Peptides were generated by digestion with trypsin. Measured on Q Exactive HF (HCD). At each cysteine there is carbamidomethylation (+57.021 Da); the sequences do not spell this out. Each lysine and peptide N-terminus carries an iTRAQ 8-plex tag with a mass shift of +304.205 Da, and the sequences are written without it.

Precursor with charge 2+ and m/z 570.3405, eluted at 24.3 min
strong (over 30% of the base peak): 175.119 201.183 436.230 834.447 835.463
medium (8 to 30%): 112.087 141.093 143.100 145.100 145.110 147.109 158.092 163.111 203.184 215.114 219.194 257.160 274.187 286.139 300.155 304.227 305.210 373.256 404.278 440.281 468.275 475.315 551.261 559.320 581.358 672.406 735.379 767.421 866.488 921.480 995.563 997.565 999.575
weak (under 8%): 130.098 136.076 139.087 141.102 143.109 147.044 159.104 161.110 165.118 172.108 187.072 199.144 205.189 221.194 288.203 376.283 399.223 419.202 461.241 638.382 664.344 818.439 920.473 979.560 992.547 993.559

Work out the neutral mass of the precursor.
Computed: 1138.666 Da. Method: (m/z − 1.00728) × 2.

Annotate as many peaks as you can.
112.087 [immonium R-17] | 136.076 [immonium Y] | 158.092 [y1-17] | 175.119 [y1] | 257.160 [y2-17] | 274.187 [y2] | 286.139 [int(GEV)] | 300.155 [int(LGE)] | 373.256 [y3] | 399.223 [int(LGEV)] | 440.281 [a1] | 468.275 [b1] | 559.320 [y5] | 581.358 [b2] | 638.382 [b3] | 672.406 [y6] | 767.421 [b4] | 866.488 [b5]

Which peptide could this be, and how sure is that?
* YLGEVVR, probability 99%